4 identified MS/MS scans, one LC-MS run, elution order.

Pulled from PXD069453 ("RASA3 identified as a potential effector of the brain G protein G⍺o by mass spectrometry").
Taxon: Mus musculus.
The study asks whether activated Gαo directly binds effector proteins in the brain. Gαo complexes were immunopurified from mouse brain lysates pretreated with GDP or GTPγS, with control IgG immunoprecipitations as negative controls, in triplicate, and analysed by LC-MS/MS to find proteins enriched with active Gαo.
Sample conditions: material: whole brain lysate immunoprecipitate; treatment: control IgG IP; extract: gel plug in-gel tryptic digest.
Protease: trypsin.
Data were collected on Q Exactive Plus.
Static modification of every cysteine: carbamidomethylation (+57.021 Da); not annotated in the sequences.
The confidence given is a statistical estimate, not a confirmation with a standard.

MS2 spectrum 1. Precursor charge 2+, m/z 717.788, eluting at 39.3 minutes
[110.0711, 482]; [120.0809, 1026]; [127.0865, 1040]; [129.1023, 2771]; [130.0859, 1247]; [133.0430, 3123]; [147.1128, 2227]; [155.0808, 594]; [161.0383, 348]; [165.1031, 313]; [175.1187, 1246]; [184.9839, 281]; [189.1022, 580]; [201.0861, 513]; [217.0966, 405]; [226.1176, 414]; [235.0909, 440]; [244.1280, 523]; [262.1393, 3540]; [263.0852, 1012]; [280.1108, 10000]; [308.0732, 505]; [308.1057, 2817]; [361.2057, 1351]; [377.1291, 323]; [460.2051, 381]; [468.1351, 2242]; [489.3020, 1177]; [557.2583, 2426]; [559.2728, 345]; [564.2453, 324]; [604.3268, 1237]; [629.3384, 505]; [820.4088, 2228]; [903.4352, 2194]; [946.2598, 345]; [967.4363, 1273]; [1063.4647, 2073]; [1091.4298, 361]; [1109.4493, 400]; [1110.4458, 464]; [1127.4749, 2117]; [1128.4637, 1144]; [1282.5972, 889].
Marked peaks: 120.08 is imm(F), 129.10 is y1-H2O, 130.09 is y1-NH3, 133.04 is a1, 147.11 is y1, 244.13 is y2-H2O, 262.14 is y2, 280.11 is a2, 308.07 is int CM[+15.9949], 308.11 is b2, 361.21 is y3, 460.21 is int TDDK, 468.14 is b3, 489.30 is y4, 564.25 is y9²⁺, 604.33 is y5, 820.41 is y7, 903.44 is y8-CH4SO, 946.26 is b7, 967.44 is y8, 1063.46 is y9-CH4SO, 1109.45 is y9-H2O, 1110.45 is y9-NH3, 1127.47 is y9
Suggested sequence: CFCM[+15.9949]TDDKVDK
Match probability: 0.99
Calculated monoisotopic mass: 1433.5625 Da; Intensity explained: 77%; Bond coverage: 8 of 10

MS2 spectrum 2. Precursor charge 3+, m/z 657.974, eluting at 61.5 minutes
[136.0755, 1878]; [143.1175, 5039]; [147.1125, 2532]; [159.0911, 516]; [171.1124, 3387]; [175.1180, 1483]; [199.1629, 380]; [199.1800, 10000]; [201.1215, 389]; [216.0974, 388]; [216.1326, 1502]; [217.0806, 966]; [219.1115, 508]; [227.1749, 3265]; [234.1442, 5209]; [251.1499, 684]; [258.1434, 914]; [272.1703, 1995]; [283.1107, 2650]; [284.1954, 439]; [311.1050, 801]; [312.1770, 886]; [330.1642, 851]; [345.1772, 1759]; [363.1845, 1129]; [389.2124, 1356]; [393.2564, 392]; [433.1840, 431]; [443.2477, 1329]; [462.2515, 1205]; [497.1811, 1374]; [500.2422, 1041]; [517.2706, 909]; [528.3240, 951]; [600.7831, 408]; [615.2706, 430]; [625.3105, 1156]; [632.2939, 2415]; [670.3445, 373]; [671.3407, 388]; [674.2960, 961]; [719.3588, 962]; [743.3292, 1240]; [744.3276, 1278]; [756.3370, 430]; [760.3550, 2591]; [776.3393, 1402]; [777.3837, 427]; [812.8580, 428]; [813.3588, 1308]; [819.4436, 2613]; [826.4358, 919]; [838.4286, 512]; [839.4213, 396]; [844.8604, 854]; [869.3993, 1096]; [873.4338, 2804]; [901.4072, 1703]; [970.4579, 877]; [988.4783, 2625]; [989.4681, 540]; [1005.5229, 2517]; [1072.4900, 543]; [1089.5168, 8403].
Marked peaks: 136.08 is imm(Y), 143.12 is a2, 147.11 is y1, 171.11 is b2, 216.13 is y2-H2O, 234.14 is y2, 284.20 is b3, 345.18 is y3-H2O, 363.18 is y3, 462.25 is y4, 600.78 is b10²⁺, 625.31 is y5, 674.30 is b11²⁺, 744.33 is y12-CH4SO²⁺, 776.34 is y12²⁺, 812.86 is y13-CH4SO²⁺, 838.43 is b7-NH3, 844.86 is y13²⁺, 869.40 is y14-CH4SO²⁺, 901.41 is y14²⁺, 970.46 is b8
Suggested sequence: AVIHYRDDETM[+15.9949]YVESK
Match probability: 0.99
Calculated monoisotopic mass: 1970.9044 Da; Intensity explained: 34%; Bond coverage: 10 of 15

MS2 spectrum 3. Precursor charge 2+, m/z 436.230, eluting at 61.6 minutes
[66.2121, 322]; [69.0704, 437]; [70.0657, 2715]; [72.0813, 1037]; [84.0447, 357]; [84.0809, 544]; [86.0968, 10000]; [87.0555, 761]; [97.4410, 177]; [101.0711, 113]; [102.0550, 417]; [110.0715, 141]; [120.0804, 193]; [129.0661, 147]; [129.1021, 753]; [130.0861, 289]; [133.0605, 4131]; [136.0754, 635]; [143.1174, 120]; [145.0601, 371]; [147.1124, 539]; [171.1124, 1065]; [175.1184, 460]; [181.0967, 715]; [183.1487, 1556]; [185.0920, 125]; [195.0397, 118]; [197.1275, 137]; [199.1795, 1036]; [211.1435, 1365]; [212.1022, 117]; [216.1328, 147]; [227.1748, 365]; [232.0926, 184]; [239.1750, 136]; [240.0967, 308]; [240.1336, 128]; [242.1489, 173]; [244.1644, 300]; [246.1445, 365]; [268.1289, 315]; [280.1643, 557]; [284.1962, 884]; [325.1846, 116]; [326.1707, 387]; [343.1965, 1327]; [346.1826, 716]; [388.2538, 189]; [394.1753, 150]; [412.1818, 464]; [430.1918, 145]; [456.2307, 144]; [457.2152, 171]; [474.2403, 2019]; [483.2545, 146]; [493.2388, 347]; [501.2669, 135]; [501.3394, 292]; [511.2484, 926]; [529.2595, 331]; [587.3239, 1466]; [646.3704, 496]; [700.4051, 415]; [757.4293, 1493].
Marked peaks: 70.07 is imm(P), 72.08 is imm(V), 86.10 is imm(L/I), 87.06 is imm(N), 133.06 is y1, 145.06 is b2, 183.15 is int PI-CO, 185.09 is int SP, 197.13 is int VP, 211.14 is int PI, 232.09 is b3, 246.14 is y2, 325.18 is y3-H2O, 326.17 is y3-NH3, 343.20 is y3, 412.18 is b5-H2O, 430.19 is b5, 501.27 is a6, 511.25 is b6-H2O, 529.26 is b6
Suggested sequence: SGSPTVPIN
Match probability: 0.99
Calculated monoisotopic mass: 870.4447 Da; Intensity explained: 57%; Bond coverage: 6 of 8
Apparently also in the isolation window: IGLIQGNR, 2+, precursor 435.76. Ions: 171.11 is b2, 175.12 is y1, 284.20 is b3, 346.18 is y3, 474.24 is y4, 587.32 is y5, 700.41 is y6, 757.43 is y7

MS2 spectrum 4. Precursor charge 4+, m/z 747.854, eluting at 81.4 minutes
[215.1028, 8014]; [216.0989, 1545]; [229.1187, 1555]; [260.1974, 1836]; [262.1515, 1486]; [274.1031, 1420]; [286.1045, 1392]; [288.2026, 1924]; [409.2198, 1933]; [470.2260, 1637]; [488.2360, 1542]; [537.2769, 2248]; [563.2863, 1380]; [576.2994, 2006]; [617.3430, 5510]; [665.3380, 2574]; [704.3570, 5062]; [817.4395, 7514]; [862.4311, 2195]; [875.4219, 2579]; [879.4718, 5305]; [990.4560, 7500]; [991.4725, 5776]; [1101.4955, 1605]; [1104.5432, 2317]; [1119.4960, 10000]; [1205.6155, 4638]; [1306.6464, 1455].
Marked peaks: 216.10 is int TN, 409.22 is b8²⁺, 576.30 is b6, 704.36 is b7, 817.44 is b8, 862.43 is y7, 990.46 is b19-H2O²⁺, 991.47 is y8, 1104.54 is y9, 1205.62 is y10, 1306.65 is y11
Suggested sequence: KSSSSVQLMESSESTNTTIEDEDTKVR
Match probability: 0.90
Calculated monoisotopic mass: 2987.3877 Da; Intensity explained: 45%; Bond coverage: 8 of 26